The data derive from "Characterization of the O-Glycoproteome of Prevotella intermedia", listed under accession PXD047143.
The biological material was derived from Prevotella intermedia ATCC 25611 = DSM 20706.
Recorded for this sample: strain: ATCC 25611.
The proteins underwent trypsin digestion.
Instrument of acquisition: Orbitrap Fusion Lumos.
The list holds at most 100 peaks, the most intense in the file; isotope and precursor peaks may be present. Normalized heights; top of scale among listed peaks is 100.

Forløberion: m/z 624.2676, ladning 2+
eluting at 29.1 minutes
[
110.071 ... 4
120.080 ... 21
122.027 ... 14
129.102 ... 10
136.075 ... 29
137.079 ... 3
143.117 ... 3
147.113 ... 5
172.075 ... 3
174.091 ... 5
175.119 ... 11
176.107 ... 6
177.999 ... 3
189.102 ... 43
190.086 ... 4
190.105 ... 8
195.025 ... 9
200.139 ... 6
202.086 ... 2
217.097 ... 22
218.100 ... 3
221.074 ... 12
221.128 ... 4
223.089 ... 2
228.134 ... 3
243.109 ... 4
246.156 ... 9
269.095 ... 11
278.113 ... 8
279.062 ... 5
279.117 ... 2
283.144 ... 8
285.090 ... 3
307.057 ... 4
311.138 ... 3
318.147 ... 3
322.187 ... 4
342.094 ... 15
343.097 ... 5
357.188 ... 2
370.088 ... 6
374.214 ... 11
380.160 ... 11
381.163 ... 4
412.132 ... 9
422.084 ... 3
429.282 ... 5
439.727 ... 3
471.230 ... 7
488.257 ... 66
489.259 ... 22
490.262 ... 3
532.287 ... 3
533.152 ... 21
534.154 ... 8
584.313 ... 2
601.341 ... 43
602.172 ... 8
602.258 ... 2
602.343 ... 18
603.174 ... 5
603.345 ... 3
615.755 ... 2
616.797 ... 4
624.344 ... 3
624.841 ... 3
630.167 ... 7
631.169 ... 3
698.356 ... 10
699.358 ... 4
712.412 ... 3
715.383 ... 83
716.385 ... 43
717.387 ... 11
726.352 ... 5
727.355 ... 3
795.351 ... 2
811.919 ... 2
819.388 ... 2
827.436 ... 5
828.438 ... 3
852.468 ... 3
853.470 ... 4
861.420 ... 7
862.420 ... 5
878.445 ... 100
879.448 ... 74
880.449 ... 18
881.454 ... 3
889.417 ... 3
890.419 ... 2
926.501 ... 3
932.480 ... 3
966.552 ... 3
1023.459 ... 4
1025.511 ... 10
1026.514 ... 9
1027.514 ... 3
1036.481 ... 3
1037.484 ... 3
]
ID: C(cys)FYNINQAR (prob. 0.90)
PTMs: cysteinylation on C1; Molecular formula: C52H78N16O16S2; Monoisotopic mass: 1246.5223 Da; Explained intensity: 71%; Backbone bonds with an ion: 8 of 8; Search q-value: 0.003; Protein: Multidrug transporter (CLI71_05355, A0A2A6EFR8); Precursor neutral mass: 1246.521 Da
Fragment ions: 120.080 -> immonium F | 136.075 -> immonium Y | 137.079 -> immonium Y isotope | 175.119 -> y1+ | 195.025 -> a1+ | 200.139 -> internal NI-CO | 228.134 -> internal NI | 243.109 -> internal NQ | 246.156 -> y2+ | 278.113 -> internal YN | 279.117 -> internal YN isotope | 283.144 -> internal FY-CO | 311.138 -> internal FY | 342.094 -> a2+ | 343.097 -> a2+ isotope | 357.188 -> y3-NH3+ | 370.088 -> b2+ | 374.214 -> y3+ | 439.727 -> y7++ | 471.230 -> y4-NH3+ | 488.257 -> y4+ | 489.259 -> y4+ isotope | 490.262 -> y4+ 2nd isotope | 533.152 -> b3+ | 534.154 -> b3+ isotope | 584.313 -> y5-NH3+ | 601.341 -> y5+ | 602.343 -> y5+ isotope | 603.345 -> y5+ 2nd isotope | 615.755 -> parent-NH3++ | 630.167 -> b4-NH3+ | 631.169 -> b4-NH3+ isotope | 698.356 -> y6-NH3+ | 699.358 -> y6-NH3+ isotope | 715.383 -> y6+ | 716.385 -> y6+ isotope | 717.387 -> y6+ 2nd isotope | 861.420 -> y7-NH3+ | 862.420 -> y7-NH3+ isotope | 878.445 -> y7+ | 879.448 -> y7+ isotope | 880.449 -> y7+ 2nd isotope | 881.454 -> y7+ 3rd isotope | 1025.511 -> y8+ | 1026.514 -> y8+ isotope | 1027.514 -> y8+ 2nd isotope